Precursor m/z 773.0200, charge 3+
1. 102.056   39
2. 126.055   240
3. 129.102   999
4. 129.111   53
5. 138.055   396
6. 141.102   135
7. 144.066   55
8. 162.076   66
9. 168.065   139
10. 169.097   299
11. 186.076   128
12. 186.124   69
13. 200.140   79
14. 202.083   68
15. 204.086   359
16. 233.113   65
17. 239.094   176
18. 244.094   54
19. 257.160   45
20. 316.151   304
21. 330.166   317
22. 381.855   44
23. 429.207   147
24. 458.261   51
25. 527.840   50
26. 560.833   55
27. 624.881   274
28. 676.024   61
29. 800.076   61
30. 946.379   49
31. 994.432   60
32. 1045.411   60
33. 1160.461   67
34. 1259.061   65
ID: KGAGDGSDEEVDGKADGAEAKPAE(me)
Estimated confidence: toss-up, 40%
Ion assignments:
  330.166 y3+
  169.097 b2-NH3+
  429.207 b5+
  186.124 b2+
  1160.461 b12+
  162.076 y1+
  233.113 y2+
  994.432 b21++
  144.066 y1-H2O+
  244.094 internal AGD
  458.261 y4+
  946.379 b10+
  257.160 b3+
  102.056 imm. E

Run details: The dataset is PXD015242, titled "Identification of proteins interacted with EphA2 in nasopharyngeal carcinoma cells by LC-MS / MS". The sample comes from Homo sapiens. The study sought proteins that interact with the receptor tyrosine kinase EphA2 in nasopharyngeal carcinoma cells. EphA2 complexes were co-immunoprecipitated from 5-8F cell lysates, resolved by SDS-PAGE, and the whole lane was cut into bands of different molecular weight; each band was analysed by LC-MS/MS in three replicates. Conditions of this sample: strain: 5-8F nasopharyngeal carcinoma cell line; material: cell lysate; health: nasopharyngeal carcinoma; extract: anti-EphA2 co-immunoprecipitate, SDS-PAGE in-gel tryptic digest. Digestion was done with trypsin. Fragment spectra were generated by HCD and measured on Q Exactive.